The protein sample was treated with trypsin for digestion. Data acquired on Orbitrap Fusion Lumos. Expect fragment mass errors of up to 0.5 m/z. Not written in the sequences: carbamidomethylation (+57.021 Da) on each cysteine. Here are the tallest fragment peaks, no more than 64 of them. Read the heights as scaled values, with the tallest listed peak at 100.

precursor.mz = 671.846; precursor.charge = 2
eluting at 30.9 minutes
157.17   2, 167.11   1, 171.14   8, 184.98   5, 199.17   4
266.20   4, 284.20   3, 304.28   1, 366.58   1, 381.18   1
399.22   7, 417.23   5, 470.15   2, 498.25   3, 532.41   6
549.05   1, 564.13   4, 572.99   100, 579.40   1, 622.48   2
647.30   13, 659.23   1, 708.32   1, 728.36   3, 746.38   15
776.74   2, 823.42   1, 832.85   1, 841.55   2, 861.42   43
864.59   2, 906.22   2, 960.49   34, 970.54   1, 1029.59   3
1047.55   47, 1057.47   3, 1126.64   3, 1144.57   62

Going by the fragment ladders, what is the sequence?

The precursor appears at m/z 671.846 with charge 2+; its neutral mass is 1341.677 Da.

y series from the C-terminal end, starting value H2O + H+ (19.018):
y2 304.28: +285.26 = a gap that may be E + R, or V + W (this step gives no order)
y3 417.23: +112.95 = L/I
y4 532.41: +115.18 = D
y5 647.30: +114.89 = D
y6 746.38: +99.08 = V
y7 861.42: +115.04 = D
y8 960.49: +99.07 = V
y9 1047.55: +87.06 = S
y10 1144.57: +97.02 = P
From the last y ion to the intact peptide (MH+): 198.11 = a gap that may be P + T, or V + V (this step gives no order)

The steps fix <gap 198.11>PSVDVDDL<gap 285.26>, where a mass stands for residues that they leave open. Each L may be isoleucine.

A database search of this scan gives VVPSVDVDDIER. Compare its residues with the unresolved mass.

198.11: VV, 198.137 by calculation
285.26: ER, 285.144 by calculation
Total: 1341.678 Da calculated, 1341.677 Da from the precursor.

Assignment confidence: near certain
Labelled peaks: 304.28 is y(2)+, 417.23 is y(3)+, 532.41 is y(4)+, 647.30 is y(5)+, 746.38 is y(6)+, 861.42 is y(7)+, 960.49 is y(8)+, 1047.55 is y(9)+, 1144.57 is y(10)+, 572.99 is y(10)++, 199.17 is b(2)+, 157.17 is y(1)-H2O+, 399.22 is y(3)-H2O+, 728.36 is y(6)-H2O+, 1029.59 is y(9)-H2O+, 1126.64 is y(10)-H2O+, 171.14 is a(2)+